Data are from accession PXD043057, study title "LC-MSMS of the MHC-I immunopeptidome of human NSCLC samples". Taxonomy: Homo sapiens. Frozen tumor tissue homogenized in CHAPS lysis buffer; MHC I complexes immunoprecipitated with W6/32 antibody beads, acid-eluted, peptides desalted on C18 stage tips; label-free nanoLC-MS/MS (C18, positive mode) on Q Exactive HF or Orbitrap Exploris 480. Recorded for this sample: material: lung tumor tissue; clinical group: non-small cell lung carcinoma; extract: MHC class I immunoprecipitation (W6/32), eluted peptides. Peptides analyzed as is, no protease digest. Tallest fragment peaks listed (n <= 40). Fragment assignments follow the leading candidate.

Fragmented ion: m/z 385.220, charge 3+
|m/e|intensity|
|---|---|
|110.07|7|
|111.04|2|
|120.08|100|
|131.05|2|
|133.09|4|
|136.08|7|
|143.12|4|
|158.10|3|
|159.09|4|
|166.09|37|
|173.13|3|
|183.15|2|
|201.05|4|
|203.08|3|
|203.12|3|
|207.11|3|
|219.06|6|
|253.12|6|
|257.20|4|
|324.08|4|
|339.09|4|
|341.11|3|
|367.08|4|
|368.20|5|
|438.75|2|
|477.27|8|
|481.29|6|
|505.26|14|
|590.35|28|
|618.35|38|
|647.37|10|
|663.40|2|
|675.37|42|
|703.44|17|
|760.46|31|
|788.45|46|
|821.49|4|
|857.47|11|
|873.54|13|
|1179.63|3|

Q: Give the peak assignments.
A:
y1 +F: 166.09
y2 +S: 253.12
b4: 481.29
b5 +H: 618.35
b7 +IG: 788.45
a2: 183.15
a5: 590.35
a7: 760.46
int. PNR: 368.20
int. PNRH: 505.26
int. PNRHIG: 675.37
immonium H: 110.07
immonium F: 120.08

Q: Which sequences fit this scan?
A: LPNRHIGISF
Confidence: 99%
Alternative assignments: -

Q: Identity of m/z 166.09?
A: The signal at m/z 166.09 is annotated y1: the last residue (F), charge 1+.

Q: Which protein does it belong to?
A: Filamin-C (FLNC, Q14315), residues 1996 to 2005.